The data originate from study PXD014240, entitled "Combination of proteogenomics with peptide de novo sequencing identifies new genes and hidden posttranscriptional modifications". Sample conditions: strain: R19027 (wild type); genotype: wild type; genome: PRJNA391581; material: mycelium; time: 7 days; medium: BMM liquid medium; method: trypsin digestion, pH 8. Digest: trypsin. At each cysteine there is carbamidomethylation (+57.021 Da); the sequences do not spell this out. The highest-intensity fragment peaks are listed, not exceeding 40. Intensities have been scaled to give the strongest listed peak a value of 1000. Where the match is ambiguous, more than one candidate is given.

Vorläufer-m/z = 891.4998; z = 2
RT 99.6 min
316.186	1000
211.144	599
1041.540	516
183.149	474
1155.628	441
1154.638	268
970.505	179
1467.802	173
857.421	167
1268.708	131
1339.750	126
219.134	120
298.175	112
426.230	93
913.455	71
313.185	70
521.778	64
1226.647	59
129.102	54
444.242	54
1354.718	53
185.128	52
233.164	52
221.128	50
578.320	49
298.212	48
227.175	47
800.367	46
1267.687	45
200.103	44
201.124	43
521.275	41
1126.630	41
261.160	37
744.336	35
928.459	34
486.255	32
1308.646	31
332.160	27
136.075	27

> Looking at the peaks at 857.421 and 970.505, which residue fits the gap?
The spacing comes out at 113.084. That corresponds to leucine or isoleucine (L/I), residue mass 113.084.

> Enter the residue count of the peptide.
16 residues.

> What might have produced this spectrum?
KIEDEEILAILAQPLS (confidence 0.99)

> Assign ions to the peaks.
[(183.149, "internal-PL-28"), (185.128, "internal-LA"), (200.103, "internal-AQ"), (201.124, "y2-18"), (211.144, "internal-PL"), (219.134, "y2"), (227.175, "internal-IL"), (298.175, "y3-18"), (298.212, "internal-ILA"), (313.185, "internal-LAQ"), (316.186, "y3"), (426.230, "y4-18"), (444.242, "y4"), (486.255, "b4"), (521.275, "b9^2+"), (744.336, "b6"), (857.421, "b7"), (970.505, "b8"), (1041.540, "b9"), (1126.630, "a10"), (1154.638, "b10")]